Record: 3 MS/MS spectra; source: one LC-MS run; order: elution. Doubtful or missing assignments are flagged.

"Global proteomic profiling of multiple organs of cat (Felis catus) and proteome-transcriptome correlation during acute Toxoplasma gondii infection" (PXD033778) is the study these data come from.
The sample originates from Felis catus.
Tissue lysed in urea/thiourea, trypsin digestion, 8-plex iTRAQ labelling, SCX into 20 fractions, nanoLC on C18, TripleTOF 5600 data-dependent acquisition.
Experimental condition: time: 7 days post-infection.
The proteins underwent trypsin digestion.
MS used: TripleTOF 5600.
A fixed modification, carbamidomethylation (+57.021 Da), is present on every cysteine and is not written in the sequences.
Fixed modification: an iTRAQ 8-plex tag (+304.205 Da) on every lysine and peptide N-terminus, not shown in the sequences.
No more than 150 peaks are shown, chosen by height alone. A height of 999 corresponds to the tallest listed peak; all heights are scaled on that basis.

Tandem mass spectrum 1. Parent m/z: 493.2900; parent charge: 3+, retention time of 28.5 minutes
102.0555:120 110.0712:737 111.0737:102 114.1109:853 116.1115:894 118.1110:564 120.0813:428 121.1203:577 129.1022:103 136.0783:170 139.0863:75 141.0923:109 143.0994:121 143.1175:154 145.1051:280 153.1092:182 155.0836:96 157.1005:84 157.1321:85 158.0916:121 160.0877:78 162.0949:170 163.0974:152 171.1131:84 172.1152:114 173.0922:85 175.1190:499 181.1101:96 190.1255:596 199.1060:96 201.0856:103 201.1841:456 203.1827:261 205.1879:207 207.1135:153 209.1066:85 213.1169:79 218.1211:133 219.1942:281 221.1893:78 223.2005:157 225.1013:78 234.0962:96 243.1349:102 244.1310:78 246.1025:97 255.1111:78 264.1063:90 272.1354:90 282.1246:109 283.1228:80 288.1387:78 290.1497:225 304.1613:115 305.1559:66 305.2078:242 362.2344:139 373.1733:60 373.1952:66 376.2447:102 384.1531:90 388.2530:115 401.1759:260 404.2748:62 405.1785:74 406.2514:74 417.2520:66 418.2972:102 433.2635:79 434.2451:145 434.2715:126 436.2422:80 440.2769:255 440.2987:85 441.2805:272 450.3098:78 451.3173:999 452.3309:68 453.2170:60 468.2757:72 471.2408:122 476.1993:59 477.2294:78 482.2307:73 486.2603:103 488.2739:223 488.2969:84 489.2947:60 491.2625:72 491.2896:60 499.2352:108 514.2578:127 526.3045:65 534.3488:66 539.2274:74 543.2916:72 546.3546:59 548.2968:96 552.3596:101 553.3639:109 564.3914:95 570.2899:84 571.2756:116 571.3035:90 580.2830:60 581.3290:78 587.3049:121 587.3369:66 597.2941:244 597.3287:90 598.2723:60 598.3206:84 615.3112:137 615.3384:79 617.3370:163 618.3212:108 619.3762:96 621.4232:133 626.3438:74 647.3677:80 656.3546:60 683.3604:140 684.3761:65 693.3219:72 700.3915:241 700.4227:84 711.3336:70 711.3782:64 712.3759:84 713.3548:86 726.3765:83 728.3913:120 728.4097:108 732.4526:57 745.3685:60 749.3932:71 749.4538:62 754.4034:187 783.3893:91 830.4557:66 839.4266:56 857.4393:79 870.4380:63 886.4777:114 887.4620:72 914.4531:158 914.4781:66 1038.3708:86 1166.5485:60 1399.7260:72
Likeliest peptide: GAYFNGLK - uncertain
Matched peaks:
  114.11 reporter ion
  116.11 reporter ion
  118.11 reporter ion
  121.12 reporter ion
  136.08 immonium Y
  305.21 intact tag
  362.23 b1
  433.26 b2
  451.32 y1
  564.39 y2
  621.42 y3
  839.43 b5-H2O
  857.44 b5
  914.45 b6

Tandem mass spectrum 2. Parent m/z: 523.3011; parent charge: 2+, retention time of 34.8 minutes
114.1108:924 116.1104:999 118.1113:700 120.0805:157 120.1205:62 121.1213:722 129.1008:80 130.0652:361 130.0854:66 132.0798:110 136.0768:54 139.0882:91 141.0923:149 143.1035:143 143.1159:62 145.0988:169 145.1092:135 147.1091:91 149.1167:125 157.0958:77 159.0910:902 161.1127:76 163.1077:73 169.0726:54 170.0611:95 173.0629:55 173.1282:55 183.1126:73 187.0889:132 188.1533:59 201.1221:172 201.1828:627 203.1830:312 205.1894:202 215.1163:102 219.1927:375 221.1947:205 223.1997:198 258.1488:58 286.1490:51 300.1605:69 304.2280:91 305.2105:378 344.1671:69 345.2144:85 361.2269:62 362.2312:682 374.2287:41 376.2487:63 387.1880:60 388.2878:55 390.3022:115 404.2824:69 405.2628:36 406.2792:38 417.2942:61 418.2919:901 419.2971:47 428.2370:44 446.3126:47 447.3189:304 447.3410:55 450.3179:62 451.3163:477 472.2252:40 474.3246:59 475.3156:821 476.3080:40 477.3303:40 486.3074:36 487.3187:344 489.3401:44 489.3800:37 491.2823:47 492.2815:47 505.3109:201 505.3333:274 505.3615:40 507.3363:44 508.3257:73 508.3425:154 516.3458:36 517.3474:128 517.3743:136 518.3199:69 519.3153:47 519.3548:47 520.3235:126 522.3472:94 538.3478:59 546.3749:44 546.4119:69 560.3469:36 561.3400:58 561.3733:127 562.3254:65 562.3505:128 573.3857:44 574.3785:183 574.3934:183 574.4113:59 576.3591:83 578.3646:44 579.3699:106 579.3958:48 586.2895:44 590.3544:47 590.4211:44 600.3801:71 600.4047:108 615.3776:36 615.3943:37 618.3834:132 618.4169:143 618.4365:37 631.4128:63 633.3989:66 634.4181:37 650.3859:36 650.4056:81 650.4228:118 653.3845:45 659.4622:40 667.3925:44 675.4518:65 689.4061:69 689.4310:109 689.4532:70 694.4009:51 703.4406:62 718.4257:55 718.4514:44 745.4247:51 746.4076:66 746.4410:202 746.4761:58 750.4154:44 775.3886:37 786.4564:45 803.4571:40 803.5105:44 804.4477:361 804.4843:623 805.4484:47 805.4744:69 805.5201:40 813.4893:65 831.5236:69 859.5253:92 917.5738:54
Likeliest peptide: no reliable match

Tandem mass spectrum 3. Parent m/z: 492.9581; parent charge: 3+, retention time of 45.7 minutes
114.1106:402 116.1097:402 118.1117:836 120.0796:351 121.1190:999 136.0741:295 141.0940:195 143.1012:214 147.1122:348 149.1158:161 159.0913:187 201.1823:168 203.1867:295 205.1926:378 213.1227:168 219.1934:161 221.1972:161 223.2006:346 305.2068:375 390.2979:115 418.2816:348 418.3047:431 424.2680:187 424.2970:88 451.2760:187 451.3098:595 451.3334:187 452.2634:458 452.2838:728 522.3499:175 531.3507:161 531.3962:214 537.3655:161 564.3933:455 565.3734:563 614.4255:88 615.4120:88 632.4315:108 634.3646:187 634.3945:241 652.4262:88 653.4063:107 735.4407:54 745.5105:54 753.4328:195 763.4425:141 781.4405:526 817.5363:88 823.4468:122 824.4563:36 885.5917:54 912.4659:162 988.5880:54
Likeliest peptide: not identified